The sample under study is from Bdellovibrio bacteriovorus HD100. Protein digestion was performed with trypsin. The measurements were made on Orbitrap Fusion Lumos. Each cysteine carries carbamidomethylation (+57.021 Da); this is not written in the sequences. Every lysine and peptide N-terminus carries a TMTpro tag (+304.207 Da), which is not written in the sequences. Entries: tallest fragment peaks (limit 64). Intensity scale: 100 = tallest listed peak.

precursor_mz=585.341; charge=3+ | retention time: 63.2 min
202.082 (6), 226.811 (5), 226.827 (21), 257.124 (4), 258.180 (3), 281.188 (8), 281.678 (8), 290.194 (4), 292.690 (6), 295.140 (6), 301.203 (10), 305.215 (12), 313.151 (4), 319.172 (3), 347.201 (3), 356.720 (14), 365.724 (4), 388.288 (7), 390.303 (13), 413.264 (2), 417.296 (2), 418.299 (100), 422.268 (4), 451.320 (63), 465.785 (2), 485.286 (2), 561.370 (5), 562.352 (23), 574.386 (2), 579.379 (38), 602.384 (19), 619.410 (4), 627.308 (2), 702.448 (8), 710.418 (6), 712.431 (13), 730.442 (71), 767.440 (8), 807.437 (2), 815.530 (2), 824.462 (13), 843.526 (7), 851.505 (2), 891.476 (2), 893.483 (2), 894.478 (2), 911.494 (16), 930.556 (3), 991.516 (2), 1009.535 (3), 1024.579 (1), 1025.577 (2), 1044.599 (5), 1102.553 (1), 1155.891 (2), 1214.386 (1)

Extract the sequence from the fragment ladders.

With m/z 585.341 and charge 3+, the precursor has a neutral mass of 1753.001 Da.

For the y series, read from the C-terminus and start from water plus a proton (19.018):
y1 451.320: +432.302 = K(+304.21)
y2 579.379: +128.059 = Q
y3 710.418: +131.039 = M
y4 767.440: +57.022 = G
y5 824.462: +57.022 = G
y6 911.494: +87.032 = S
y7 1024.579: +113.085 = L/I
Mass difference, last y ion to MH+: 729.43 = a gap (residues unknown)

Series: b; read from: N-terminus; start: a proton (1.007):
b1 418.299: +417.292 = L/I with the terminal +304.21
b3 602.384: +184.085 = a gap that may be P + S (this step gives no order)
b4 730.442: +128.058 = Q
b5 843.526: +113.084 = L/I
b6 930.556: +87.030 = S
b 1044.599: +114.043 = perhaps N, or G + G
Difference between MH+ less water and the last b ion: 691.40 = a gap (residues unknown)

So far the sequence reads L[gap 184.085]QLSGGMQK, with masses in place of the unread parts. I and L are not distinguished.

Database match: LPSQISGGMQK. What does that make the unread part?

184.085 Da is PS, whose residues add up to 184.085.
The peptide's calculated mass is 1753.005 Da.

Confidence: secure
Assignments:
- 451.320: y1
- 579.379: y2
- 290.194: y2++
- 710.418: y3
- 767.440: y4
- 824.462: y5
- 911.494: y6
- 1024.579: y7
- 418.299: b1
- 602.384: b3
- 730.442: b4
- 843.526: b5
- 930.556: b6
- 1044.599: b8
- 561.370: y2-H2O
- 562.352: y2-NH3
- 281.678: y2-NH3++
- 347.201: y3-NH3++
- 807.437: y5-NH3
- 893.483: y6-H2O
- 712.431: b4-H2O
- 390.303: a1
- 574.386: a3
- 702.448: a4
- 815.530: a5
- 202.082: SGG internal
- 295.140: PSQ-H2O internal
- 313.151: PSQ internal
- 305.215: whole tag
- 894.478: y6-H2O M+1
- 1025.577: y7 M+1